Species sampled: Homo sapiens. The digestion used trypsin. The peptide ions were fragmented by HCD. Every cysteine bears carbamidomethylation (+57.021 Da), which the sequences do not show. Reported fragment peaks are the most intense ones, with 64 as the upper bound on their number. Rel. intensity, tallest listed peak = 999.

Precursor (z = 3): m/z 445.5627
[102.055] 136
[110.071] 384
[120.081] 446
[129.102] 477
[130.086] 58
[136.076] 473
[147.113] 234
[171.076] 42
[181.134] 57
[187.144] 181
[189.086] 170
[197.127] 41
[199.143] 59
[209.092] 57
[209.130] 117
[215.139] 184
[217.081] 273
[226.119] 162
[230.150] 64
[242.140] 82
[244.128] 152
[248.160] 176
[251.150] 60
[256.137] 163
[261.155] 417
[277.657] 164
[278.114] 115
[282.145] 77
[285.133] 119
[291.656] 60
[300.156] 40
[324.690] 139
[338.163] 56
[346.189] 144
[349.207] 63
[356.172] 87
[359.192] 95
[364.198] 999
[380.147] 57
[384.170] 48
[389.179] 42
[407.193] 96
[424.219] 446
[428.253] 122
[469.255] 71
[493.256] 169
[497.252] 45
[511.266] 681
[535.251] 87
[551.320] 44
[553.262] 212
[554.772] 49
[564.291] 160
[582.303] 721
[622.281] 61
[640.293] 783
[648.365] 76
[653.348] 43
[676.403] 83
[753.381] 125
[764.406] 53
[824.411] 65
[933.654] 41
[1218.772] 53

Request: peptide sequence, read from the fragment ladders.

Precursor (3+) at m/z 445.5627: neutral mass 1333.666 Da.

With water plus a proton (19.018) as the starting point, the y ladder from the C-terminus reads:
y1 147.113: +128.095 = K
y2 261.155: +114.042 = N
y3 424.219: +163.064 = Y
y4 553.262: +129.043 = E
y5 640.293: +87.031 = S
y6 753.381: +113.088 = L/I
y7 824.411: +71.030 = A
What is left from the last y ion to MH+: 510.26 = a gap, not read here

The b series goes from the N-terminus, and its starting value is a proton (1.007):
b ion 364.198: +363.191 = a gap, not read here
b ion 511.266: +147.068 = F
b ion 582.303: +71.037 = A

These singly charged ions give only part of the sequence: <gap 363.191>FALSEYNK. Any L could be I.

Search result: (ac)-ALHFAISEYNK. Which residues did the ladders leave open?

(ac)-ALH accounts for the 363.191 gap (calc. 363.191).
The peptide's calculated mass is 1333.667 Da.

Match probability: 0.99
Fragment matches: 364.198 b3, 640.293 y5, 582.303 b5, 511.266 b4, 129.102 y1-H2O, 136.076 imm(Y), 424.219 y3, 120.081 imm(F), 261.155 y2, 110.071 imm(H), 217.081 SE internal, 147.113 y1, 553.262 y4, 189.086 SE-CO internal, 493.256 b4-H2O, 256.137 b4(2+), 564.291 b5-H2O, 244.128 y2-NH3, 346.189 b3-H2O, 102.055 imm(E), 753.381 y6, 285.133 HF internal, 209.130 b2-H2O, 278.114 YN internal, 407.193 y3-NH3, 356.172 HFA internal, 535.251 y4-H2O, 469.255 LHFA internal, 824.411 y7, 622.281 y5-H2O, 291.656 b5(2+), 251.150 LH internal, 199.143 a2, 130.086 y1-NH3, 380.147 SEY internal, 764.406 b7-H2O, 554.772 y9(2+)